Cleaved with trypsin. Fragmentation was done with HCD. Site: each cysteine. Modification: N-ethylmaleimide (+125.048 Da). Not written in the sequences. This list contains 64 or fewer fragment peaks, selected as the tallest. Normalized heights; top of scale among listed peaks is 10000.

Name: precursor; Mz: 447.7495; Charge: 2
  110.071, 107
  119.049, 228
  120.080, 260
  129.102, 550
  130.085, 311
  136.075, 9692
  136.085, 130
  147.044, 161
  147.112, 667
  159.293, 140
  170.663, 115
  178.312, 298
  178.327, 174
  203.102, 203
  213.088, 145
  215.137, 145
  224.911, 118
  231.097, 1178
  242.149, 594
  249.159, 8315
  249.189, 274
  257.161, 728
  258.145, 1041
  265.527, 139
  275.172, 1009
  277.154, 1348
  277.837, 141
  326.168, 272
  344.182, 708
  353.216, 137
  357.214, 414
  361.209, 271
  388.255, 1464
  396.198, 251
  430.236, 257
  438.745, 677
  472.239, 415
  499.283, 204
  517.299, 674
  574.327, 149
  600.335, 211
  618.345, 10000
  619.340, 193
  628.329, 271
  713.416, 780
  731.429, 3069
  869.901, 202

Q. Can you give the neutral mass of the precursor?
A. Subtract 1.00728 from the m/z and multiply the result by 2: 893.484 Da.

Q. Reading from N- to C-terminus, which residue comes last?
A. K, lysine.

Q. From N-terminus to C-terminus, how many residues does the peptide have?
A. Its length is 7 residues.

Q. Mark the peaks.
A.
| m/z | ion |
|---|---|
| 147.112 | y1 |
| 275.172 | y2 |
| 388.255 | y3 |
| 517.299 | y4 |
| 618.345 | y5 |
| 731.429 | y6 |
| 277.154 | b2 |
| 129.102 | y1-H2O |
| 130.085 | y1-NH3 |
| 257.161 | y2-H2O |
| 258.145 | y2-NH3 |
| 499.283 | y4-H2O |
| 600.335 | y5-H2O |
| 713.416 | y6-H2O |
| 357.214 | y6-H2O++ |
| 249.159 | a2 |
| 438.745 | p-H2O++ |
| 203.102 | internal TE-CO |
| 213.088 | internal TE-H2O |
| 215.137 | internal LT |
| 231.097 | internal TE |
| 242.149 | internal LQ |
| 326.168 | internal LTE-H2O |
| 344.182 | internal LTE |
| 472.239 | internal TELQ |
| 136.075 | Imm-Y |

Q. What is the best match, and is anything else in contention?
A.
- YLTELQK (prob. 99%)

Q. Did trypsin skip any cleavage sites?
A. Zero missed sites.

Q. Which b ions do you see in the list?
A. b2.

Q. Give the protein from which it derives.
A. Ribosomal protein L15 (Rt10032_c01g0088, A0A511K6U7, Rhodotorula toruloides), residues 6 to 12; the same sequence is also encoded elsewhere (other genes: 2).